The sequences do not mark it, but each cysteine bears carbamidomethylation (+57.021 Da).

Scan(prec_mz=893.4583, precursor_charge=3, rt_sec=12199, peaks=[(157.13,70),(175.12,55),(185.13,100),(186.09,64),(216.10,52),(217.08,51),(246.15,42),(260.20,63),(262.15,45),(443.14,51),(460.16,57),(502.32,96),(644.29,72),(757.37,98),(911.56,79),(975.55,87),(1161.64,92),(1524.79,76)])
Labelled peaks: 260.20: y2 +IK | 502.32: y4 +EL | 975.55: y8 | 1161.64: y10 +SV | 185.13: b2 +AL | 644.29: b6 | 757.37: b7 +I | 911.56: y8-CH4SO | 157.13: a2 | 186.09: internal NA | 216.10: internal TN | 217.08: internal SE | 460.16: internal TNED
Ranked matches: {"ALTNEDIINAVSEM[Oxidation]SVM[Oxidation]QVVELIK": "good, 90%"}
Modifications: oxidation on M14 and oxidation on M17
Molecular formula: C114H196N28O41S2
Monoisotopic mass: 2677.3554 Da
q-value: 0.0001
Protein match: Large ribosomal subunit protein bL12 (rplL, Q9HWC8)
Protein positions: 2-25
Species: Pseudomonas aeruginosa
Observed mass: 2677.353 Da

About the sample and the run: The specimen is from Pseudomonas aeruginosa PAO1. The sample: material: cells; medium: M9 minimal medium; time: 16 h (mid-log phase). The protease here was trypsin. For these measurements the instrument was Q Exactive.